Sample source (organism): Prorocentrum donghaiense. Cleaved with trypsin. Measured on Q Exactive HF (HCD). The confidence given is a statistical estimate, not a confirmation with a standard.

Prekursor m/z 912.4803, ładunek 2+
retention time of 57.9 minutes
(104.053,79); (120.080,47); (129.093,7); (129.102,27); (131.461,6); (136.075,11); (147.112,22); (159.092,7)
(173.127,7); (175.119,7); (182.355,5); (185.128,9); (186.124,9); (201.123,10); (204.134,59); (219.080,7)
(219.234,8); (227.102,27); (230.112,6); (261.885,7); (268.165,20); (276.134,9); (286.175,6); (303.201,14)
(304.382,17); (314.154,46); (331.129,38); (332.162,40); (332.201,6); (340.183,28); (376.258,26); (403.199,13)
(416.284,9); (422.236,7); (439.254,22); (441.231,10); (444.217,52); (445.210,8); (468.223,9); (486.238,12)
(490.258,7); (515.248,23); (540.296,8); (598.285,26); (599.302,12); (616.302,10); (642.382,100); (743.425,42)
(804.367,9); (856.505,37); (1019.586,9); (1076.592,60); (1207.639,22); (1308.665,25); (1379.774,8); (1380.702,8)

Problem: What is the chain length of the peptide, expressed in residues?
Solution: A total of 17 residues.

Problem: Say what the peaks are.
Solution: 147.112 [y1 +K], 204.134 [y2 +G], 303.201 [y3 +V], 416.284 [y4 +L], 642.382 [y6 +PE], 743.425 [y7 +T], 856.505 [y8 +I], 1076.592 [y10 +GY], 1207.639 [y11 +M], 1308.665 [y12 +T], 201.123 [b2 +IS], 332.162 [b3 +M], 129.102 [y1-H2O], 186.124 [y2-H2O], 286.175 [y3-NH3], 314.154 [b3-H2O], 173.127 [a2], 185.128 [int. LA], 219.080 [int. SM], 227.102 [int. PE], 340.183 [int. PEL], 403.199 [int. SMLA], 439.254 [int. PELV], 441.231 [int. ITPE], 104.053 [immonium M], 136.075 [immonium Y]

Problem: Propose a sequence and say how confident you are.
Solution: ISMLATMGYITPELVGK
P(correct): 0.90